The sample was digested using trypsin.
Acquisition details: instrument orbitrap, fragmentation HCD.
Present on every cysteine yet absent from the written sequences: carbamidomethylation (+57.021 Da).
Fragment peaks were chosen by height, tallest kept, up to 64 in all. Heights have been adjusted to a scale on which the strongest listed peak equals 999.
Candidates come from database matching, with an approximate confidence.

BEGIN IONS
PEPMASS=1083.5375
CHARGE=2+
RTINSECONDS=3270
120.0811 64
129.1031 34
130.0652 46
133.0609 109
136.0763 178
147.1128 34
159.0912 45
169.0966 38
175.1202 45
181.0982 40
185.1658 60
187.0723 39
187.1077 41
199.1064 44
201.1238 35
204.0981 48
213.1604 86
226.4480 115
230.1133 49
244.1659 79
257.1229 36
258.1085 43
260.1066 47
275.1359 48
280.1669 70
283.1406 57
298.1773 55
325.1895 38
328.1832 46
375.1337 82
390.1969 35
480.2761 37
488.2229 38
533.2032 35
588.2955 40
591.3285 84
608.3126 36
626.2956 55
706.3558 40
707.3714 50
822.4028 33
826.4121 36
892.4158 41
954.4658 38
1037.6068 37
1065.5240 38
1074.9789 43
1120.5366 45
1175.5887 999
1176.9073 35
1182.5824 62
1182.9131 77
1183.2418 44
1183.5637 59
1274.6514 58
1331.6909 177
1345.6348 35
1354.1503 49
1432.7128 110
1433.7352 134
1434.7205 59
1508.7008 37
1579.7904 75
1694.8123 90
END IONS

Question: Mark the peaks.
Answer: F immonium = 120.0811 | y1+ = 175.1202 | a2+ = 185.1658 | b2+ = 213.1604 | int(MQ) = 260.1066 | int(IVD) = 328.1832 | int(MQD) = 375.1337 | y10++ = 588.2955 | y5+ = 591.3285 | y6+ = 706.3558 | b8+ = 892.4158 | y10+ = 1175.5887 | y11+ = 1274.6514 | y12+ = 1331.6909 | y13+ = 1432.7128 | y14+ = 1579.7904 | y15+ = 1694.8123

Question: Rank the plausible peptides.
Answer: VIMQDFTGVPCIVDLATMR [99%]

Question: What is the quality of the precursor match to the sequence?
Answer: Expected m/z 1083.5414; deviation -3.6 ppm.

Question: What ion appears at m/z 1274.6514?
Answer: At m/z 1274.6514 the ion is y11+, which denotes the last 11 residues (VPCIVDLATMR), charge 1+.